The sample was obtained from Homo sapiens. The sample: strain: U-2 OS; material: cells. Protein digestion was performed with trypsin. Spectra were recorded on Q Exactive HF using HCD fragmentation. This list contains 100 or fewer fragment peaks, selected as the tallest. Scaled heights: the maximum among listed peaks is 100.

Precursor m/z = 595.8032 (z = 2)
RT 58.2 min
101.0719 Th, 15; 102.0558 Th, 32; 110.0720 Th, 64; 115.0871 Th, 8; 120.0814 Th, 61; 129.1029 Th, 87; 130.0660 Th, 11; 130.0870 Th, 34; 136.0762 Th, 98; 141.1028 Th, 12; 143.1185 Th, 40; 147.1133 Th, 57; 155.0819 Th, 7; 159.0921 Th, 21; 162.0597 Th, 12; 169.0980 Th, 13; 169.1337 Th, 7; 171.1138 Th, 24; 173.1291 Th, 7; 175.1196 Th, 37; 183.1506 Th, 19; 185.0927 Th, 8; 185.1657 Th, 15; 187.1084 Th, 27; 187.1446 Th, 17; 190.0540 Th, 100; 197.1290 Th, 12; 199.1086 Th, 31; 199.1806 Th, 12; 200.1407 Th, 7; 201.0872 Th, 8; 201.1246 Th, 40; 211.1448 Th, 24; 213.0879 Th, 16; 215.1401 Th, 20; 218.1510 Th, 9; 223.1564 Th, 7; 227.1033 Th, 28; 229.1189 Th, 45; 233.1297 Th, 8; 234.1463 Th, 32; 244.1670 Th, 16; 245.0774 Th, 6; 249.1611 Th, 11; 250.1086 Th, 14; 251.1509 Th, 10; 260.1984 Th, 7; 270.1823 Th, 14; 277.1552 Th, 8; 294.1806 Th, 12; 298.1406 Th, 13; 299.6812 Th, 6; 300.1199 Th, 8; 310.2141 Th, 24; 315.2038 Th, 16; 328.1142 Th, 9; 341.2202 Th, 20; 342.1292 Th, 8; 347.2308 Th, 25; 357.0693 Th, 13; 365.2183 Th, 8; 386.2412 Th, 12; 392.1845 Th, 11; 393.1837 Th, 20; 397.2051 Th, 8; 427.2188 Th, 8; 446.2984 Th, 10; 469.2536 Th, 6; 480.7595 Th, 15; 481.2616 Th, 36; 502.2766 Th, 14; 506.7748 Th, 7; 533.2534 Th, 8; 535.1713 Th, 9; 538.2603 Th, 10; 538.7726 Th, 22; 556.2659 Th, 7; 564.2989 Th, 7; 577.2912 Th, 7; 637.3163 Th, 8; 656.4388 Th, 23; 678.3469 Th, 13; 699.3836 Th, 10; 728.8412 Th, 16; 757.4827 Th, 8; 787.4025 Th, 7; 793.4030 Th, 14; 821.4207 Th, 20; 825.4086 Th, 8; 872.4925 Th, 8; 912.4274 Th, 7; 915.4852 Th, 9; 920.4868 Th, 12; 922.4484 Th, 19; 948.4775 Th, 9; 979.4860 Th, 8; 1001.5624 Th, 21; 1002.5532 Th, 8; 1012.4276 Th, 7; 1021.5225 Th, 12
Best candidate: [+42.0106]-M[+15.9949]EDTPLVISK, 99%
Chemical formula: C51H87N11O19S | Calculated monoisotopic mass: 1189.5900 Da | Cleavages seen: 7 of 9 | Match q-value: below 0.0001 | From protein: Proteasome assembly chaperone 3 (PSMG3, Q9BT73) | Organism: Homo sapiens | Order taken from the database: E2-D3, P5-L6
Marked peaks:
102.0558  imm(E)
129.1029  y1-H2O+
130.0870  y1-NH3+
147.1133  y1+
162.0597  a1+
190.0540  b1+
234.1463  y2+
347.2308  y3+
446.2984  y4+
535.1713  b4+
656.4388  y6+
757.4827  y7+
1001.5624  y9+